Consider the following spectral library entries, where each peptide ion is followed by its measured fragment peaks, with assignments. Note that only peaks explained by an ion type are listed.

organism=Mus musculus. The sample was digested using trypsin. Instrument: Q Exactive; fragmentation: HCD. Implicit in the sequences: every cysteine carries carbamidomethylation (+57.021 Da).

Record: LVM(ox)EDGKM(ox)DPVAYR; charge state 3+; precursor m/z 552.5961
(102.056,33) <imm(E)>; (136.076,106) <imm(Y)>; (175.119,148) <y1>; (185.165,999) <a2>; (186.124,110) <internal-GK>
(213.160,228) <b2>; (247.111,46) <internal-VM(ox)>; (249.091,56) <internal-M(ox)E-CO>; (277.084,80) <internal-M(ox)E>; (303.174,101) <y5++>
(321.157,52) <y2-NH3>; (338.180,78) <y2>; (360.193,53) <b3>; (392.114,65) <internal-M(ox)ED>; (409.221,203) <y3>
(498.251,60) <y8++>; (508.287,94) <y4>; (526.763,59) <y9++>; (584.274,56) <y10++>; (605.340,755) <y5>
(616.795,51) <y11-CH4SO++>; (648.788,39) <y11++>; (690.315,228) <y12-CH4SO++>; (720.365,91) <y6>; (722.312,115) <y12++>
(803.400,114) <y7-CH4SO>; (867.396,114) <y7>
Match confidence: very strong, 99%

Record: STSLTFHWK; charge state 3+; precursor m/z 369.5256
(110.072,591) <imm(H)>; (120.081,706) <imm(F)>; (129.102,366) <y1-H2O>; (130.086,254) <y1-NH3>; (147.113,449) <y1>
(159.091,234) <imm(W)>; (161.092,999) <a2>; (171.076,359) <b2-H2O>; (189.087,568) <b2>; (235.629,86) <y3++>
(258.109,86) <b3-H2O>; (284.160,115) <internal-TSL-H2O>; (302.172,82) <internal-TSL>; (309.163,93) <y4++>; (316.164,116) <y2-NH3>
(333.192,707) <y2>; (350.681,91) <y5-H2O++>; (359.686,222) <y5++>; (386.181,747) <internal-TFH>; (416.230,138) <y6++>
(450.739,100) <y7-H2O++>; (470.251,555) <y3>; (572.259,169) <internal-TFHW>; (617.318,399) <y4>; (700.355,72) <y5-H2O>
(718.366,972) <y5>; (831.449,186) <y6>
Match confidence: very strong, 99%